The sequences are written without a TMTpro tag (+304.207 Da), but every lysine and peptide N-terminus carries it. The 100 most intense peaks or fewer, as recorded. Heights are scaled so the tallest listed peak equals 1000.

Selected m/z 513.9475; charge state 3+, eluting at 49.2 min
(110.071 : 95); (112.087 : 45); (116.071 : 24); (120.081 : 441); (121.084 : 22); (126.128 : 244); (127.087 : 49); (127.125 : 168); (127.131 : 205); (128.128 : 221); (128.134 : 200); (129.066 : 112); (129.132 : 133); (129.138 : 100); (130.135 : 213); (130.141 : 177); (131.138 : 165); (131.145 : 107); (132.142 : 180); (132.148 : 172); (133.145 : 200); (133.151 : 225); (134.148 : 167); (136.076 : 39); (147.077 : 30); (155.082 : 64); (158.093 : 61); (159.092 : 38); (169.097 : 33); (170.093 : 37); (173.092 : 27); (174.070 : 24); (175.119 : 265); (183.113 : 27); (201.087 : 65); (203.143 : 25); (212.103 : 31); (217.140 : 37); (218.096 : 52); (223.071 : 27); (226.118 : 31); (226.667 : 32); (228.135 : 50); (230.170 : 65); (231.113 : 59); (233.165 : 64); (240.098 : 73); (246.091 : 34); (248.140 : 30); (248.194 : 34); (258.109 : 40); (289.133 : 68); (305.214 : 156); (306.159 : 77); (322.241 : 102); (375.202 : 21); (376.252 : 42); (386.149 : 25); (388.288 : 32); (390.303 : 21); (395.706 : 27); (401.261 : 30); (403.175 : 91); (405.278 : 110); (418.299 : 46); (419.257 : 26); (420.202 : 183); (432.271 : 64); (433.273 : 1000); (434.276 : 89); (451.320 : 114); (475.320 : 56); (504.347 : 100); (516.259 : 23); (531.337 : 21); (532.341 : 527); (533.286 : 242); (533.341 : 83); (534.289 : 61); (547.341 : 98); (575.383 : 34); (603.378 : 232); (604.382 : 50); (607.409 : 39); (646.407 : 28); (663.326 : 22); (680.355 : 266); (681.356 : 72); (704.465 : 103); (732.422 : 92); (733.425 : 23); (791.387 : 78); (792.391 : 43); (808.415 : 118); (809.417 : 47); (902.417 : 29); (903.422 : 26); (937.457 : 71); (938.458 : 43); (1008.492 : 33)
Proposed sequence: QVAEQFLNMR
Conf.: very strong, 99%
Also possible: none
Mods: only the fixed ones; Theoretical neutral mass: 1538.8200 Da; Mass error: +0.4 ppm; Share of listed intensity explained: 81%; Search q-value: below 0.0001; Taxon: Homo sapiens; Neutral mass: 1538.821 Da
Peak annotations: R-NH3 immonium (112.087), F immonium (120.081), F immonium+i (121.084), tag reporter (126.128), tag reporter (127.125), tag reporter (127.131), tag reporter (128.128), tag reporter (128.134), tag reporter (129.132), tag reporter (129.138), tag reporter (130.135), tag reporter (130.141), tag reporter (131.138), tag reporter (131.145), tag reporter (132.142), tag reporter (132.148), tag reporter (133.145), tag reporter (133.151), tag reporter (134.148), y1-NH3 (158.093), internal AE-CO (173.092), y1 (175.119), internal AE (201.087), internal NM-CO (218.096), internal LN (228.135), internal EQ-H2O (240.098), internal NM (246.091), internal EQ (258.109), y2-NH3 (289.133), cleaved tag (305.214), y2 (306.159), internal FLN (375.202), y3-NH3 (403.175), a1 (405.278), y3 (420.202), b1 (433.273), b1+i (434.276), a2 (504.347), y4-NH3 (516.259), b2 (532.341), y4 (533.286), b2+i (533.341), y4+i (534.289), a3 (575.383), b3 (603.378), b3+i (604.382), y5-NH3 (663.326), y5 (680.355), y5+i (681.356), b4 (732.422), b4+i (733.425), y6-NH3 (791.387), y6-NH3+i (792.391), y6 (808.415), y6+i (809.417), y7 (937.457), y7+i (938.458), y8 (1008.492)

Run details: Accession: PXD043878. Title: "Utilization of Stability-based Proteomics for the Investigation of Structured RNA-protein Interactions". Taxonomy: Homo sapiens. Recorded for this sample: strain: LNCaP; material: nuclear lysate. Digestion protease: trypsin. Spectra were recorded on Orbitrap Exploris 480 using HCD fragmentation.